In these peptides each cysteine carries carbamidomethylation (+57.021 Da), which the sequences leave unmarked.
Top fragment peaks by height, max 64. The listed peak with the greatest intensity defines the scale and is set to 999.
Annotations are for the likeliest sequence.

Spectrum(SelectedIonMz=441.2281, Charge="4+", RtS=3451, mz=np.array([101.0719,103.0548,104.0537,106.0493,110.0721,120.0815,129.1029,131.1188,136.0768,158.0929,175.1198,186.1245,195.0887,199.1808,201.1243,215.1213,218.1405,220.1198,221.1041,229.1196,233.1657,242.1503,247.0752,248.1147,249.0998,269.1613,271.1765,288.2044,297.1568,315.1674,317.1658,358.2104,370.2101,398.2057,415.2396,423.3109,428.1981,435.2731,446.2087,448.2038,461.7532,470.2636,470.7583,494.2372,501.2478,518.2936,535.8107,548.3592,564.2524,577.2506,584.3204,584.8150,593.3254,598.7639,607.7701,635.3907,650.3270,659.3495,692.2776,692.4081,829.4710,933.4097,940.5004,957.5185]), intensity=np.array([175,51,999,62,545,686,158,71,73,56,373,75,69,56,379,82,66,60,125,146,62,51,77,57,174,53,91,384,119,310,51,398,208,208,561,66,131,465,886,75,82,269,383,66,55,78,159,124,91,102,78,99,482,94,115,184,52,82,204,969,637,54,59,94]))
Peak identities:
y1 +R: 175.1198
y2 +L: 288.2044
y3 +F: 435.2731
y3 2+: 218.1405
y4 +L: 548.3592
y5 +S: 635.3907
y6 +G: 692.4081
y7 +H: 829.4710
y7 2+: 415.2396
y9 2+ +LQ: 535.8107
y10 2+ +D: 593.3254
b2 +KG: 186.1245
b3 +E: 315.1674
b4 +M: 446.2087
b5 +M: 577.2506
b6 +D: 692.2776
b10 2+: 564.2524
b11 2+ +S: 607.7701
y1-NH3: 158.0929
y2-NH3: 271.1765
y8-NH3: 940.5004
y8-H2O 2+: 470.2636
y8-NH3 2+: 470.7583
y10-H2O 2+: 584.3204
y10-NH3 2+: 584.8150
y11-NH3 2+: 650.3270
b3-H2O: 297.1568
b4-H2O: 428.1981
b11-H2O 2+: 598.7639
int HG: 195.0887
int SL: 201.1243
int DL: 229.1196
int LQ: 242.1503
int MD: 247.0752
int DLQH: 494.2372
immonium Q: 101.0719
immonium M: 104.0537
immonium H: 110.0721
immonium F: 120.0815
Assignment: KGEMMDLQHGSLFLR
Confidence: 99%
Alternative assignments: none found
Mods: none | Explained intensity: 81% | Backbone bonds with an ion: 12 of 14 | Source protein: L-lactate dehydrogenase A chain (LDHA, P00338) | Protein positions: 59-73 | Protein's organism: Homo sapiens | Stretches of unproven order: K1-G2, L7-Q8

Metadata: Source species: Homo sapiens. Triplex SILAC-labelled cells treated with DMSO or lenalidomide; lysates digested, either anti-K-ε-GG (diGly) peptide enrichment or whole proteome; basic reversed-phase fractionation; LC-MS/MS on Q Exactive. Recorded for this sample: extract: whole proteome; method: triplex SILAC (light/medium/heavy), basic reversed-phase fractionation, Q Exactive; silac mix: light DMSO, medium lenalidomide 1 uM, heavy lenalidomide 10 uM; fraction: 14. Fragmentation | HCD.